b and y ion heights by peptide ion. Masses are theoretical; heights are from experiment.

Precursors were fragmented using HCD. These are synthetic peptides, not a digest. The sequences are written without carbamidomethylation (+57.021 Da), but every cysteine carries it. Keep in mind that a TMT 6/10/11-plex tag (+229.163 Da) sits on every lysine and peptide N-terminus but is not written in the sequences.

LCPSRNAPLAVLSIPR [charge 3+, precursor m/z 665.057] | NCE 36
175.12 100 y1
272.17 40 y2
343.25 80 b1
422.24 40 b5(2+)
472.29 40 y4
479.26 20 b6(2+)
503.28 60 b2
514.78 20 b7(2+)
585.37 40 y5
619.85 40 b9(2+)
655.37 100 b10(2+)
684.44 40 y6
704.90 80 b11(2+)
745.94 40 y14(2+)
755.48 60 y7
761.44 60 b12(2+)
804.96 80 b13(2+)
825.96 60 y15(2+)
861.50 20 b14(2+)
868.56 20 y8
910.03 20 b15(2+)
965.61 100 y9
1036.65 20 y10
1150.69 20 y11

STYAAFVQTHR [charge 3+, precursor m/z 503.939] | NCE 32
175.12 14 y1
207.12 1 y3(2+)
271.15 2 y4(2+)
312.18 7 y2
317.20 2 b1
320.68 6 y5(2+)
394.21 5 y6(2+)
413.23 26 y3
418.25 18 b2
429.73 2 y7(2+)
541.28 72 y4
581.31 45 b3
640.35 56 y5
652.35 76 b4
723.39 100 b5
787.42 29 y6
858.46 13 y7
870.46 32 b6
929.50 4 y8
969.52 4 b7

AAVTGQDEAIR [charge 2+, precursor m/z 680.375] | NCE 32
175.12 55 y1
288.20 4 y2
301.21 42 b1
359.24 32 y3
372.24 42 b2
471.31 49 b3
488.28 100 y4
572.36 27 b4
603.31 4 y5
629.38 8 b5
731.37 2 y6
757.44 18 b6
788.39 17 y7
872.47 83 b7
889.44 42 y8
988.51 25 y9
1001.51 36 b8
1059.54 45 y10
1072.55 42 b9
1185.63 24 b10

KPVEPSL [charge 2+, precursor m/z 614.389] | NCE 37
132.10 2 y1
219.13 16 y2
316.19 44 y3
445.23 3 y4
456.80 100 b4(2+)
505.33 22 b5(2+)
548.84 22 b6(2+)
587.43 48 b1
641.35 10 y6
684.48 2 b2
783.55 9 b3
912.59 25 b4

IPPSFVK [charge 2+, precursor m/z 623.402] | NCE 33
343.25 100 b1
376.28 13 y1
403.75 12 y5(2+)
440.31 3 b2
452.28 99 y6(2+)
475.34 5 y2
622.41 4 y3
624.39 4 b4
709.44 7 y4
806.50 11 y5
870.53 1 b6
903.55 92 y6

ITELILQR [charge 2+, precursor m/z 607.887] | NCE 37
175.12 70 y1
303.18 7 y2
343.25 23 b1
416.26 7 y3
444.30 10 b2
529.35 7 y4
573.34 50 b3
642.43 27 y5
686.43 100 b4
799.51 97 b5
872.52 73 y7
912.60 33 b6